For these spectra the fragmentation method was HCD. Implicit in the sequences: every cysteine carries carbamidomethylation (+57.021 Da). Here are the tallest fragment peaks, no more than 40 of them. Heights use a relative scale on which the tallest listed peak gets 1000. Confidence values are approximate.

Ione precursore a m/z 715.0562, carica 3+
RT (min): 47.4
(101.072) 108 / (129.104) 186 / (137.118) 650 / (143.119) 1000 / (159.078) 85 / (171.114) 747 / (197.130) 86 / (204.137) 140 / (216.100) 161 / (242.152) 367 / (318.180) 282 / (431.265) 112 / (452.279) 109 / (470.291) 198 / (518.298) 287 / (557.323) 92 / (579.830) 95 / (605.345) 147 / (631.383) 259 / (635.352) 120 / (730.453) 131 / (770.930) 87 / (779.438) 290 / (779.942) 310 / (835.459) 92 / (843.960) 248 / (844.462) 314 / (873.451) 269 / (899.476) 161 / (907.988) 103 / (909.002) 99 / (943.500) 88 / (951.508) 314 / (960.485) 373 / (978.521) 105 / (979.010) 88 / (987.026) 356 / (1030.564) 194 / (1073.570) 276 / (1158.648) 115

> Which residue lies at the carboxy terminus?
Lysine, i.e. K.

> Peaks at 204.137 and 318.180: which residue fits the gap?
For a gap of 114.043, the match is asparagine (N), with residue mass 114.043.

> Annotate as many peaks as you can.
143.119 [a2], 171.114 [b2], 242.152 [b3], 987.026 [y19(2+)], 844.462 [y16(2+) iso1], 951.508 [y18(2+)], 779.942 [y15(2+) iso1], 779.438 [y15(2+)], 518.298 [y5], 318.180 [y3], 631.383 [y6], 843.960 [y16(2+)], 1030.564 [y10], 129.104 [y1-H2O], 216.100 [internal SQ], 899.476 [y17-NH3(2+)], 204.137 [y2], 730.453 [y7], 635.352 [y12-NH3(2+)], 1158.648 [y11], 431.265 [y4], 101.072 [immonium Q], 978.521 [y19-NH3(2+)], 907.988 [y17(2+)], 579.830 [y11(2+)], 770.930 [y15-NH3(2+)], 159.078 [internal AS]

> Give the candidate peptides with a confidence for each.
GLASQEGTIQKGNEVLSINGK
Est. probability: 99%
Close rivals: none in contention

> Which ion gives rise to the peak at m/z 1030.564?
m/z 1030.564 is due to y10, that is, the last 10 residues (GNEVLSINGK), charge 1+.

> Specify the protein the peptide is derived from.
Pro-interleukin-16 (IL16, Q14005), residues 1148 to 1168.